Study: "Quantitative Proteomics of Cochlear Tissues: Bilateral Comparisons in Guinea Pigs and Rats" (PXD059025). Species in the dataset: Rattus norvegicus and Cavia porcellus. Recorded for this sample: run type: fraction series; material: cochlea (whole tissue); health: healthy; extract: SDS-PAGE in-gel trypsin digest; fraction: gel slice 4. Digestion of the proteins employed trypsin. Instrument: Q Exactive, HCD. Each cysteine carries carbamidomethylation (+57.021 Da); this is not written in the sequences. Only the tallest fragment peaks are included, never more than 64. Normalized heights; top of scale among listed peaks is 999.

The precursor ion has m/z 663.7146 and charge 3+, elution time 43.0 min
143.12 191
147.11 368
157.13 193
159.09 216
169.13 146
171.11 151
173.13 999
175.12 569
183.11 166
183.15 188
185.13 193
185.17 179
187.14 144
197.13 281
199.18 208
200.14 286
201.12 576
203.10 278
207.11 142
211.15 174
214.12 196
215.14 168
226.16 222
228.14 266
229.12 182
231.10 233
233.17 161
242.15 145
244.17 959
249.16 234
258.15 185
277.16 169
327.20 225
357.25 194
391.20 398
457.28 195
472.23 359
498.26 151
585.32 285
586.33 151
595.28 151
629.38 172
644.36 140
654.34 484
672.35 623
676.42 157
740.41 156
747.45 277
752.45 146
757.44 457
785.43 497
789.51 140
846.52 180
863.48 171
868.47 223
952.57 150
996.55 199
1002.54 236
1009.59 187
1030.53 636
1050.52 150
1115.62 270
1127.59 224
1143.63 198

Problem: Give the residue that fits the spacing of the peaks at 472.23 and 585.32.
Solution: Difference 113.09, in line with leucine or isoleucine (L/I) (residue mass 113.08).

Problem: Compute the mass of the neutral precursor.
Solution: 1988.122 Da, obtained as 3 × (m/z − 1.00728).

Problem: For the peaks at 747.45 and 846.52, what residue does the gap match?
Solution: Taking the difference yields 99.07, in agreement with valine (V), residue mass 99.07.

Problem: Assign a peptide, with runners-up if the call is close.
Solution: {"RWEISLTSGLVNLYLPK": "99%"}

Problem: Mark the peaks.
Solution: y1 147.11; imm W 159.09; y2-18 226.16; y2 244.17; SGL internal 258.15; LVN internal 327.20; y3 357.25; NLY internal 391.20; b3 472.23; b4 585.32; a5 644.36; b5-18 654.34; b5 672.35; y6 747.45; a6 757.44; b6 785.43; y7 846.52; b7-18 868.47; a9 1002.54; b9 1030.53; a10 1115.62; b10 1143.63

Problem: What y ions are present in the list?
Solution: y1, y2, y3, y6 and y7.

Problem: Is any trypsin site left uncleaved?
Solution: 1 missed, following R1.

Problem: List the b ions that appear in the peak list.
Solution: b3, b4, b5, b6, b9 and b10.